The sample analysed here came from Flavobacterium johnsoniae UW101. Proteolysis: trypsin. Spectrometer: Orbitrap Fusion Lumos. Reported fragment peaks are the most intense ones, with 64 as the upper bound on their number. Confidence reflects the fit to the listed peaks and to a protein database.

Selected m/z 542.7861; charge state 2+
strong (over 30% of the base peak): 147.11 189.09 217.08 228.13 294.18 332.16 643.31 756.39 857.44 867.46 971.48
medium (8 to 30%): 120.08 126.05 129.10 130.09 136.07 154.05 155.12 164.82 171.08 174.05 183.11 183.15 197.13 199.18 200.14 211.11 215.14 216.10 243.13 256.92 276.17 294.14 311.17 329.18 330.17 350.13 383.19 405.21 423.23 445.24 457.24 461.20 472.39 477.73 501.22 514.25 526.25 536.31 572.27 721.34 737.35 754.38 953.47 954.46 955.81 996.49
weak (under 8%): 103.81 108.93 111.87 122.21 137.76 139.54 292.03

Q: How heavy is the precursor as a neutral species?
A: 1083.558 Da, calculated as (m/z − 1.00728) × 2.

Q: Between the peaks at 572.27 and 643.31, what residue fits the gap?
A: For a gap of 71.04, the match is alanine (A), with residue mass 71.04.

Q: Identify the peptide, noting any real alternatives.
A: INTLADYFK, 0.99

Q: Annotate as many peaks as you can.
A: 120.08 imm F, 129.10 y1-H2O, 130.09 y1-NH3, 136.07 imm Y, 147.11 y1, 197.13 internal-TL-H2O, 200.14 a2, 211.11 b2-NH3, 215.14 internal-TL, 216.10 internal-NT, 228.13 b2, 276.17 y2-H2O, 294.18 y2, 311.17 b3-H2O, 329.18 b3, 350.13 internal-ADY, 457.24 y3, 477.73 y8-NH3²⁺, 572.27 y4, 643.31 y5, 756.39 y6, 857.44 y7, 953.47 y8-H2O, 954.46 y8-NH3, 971.48 y8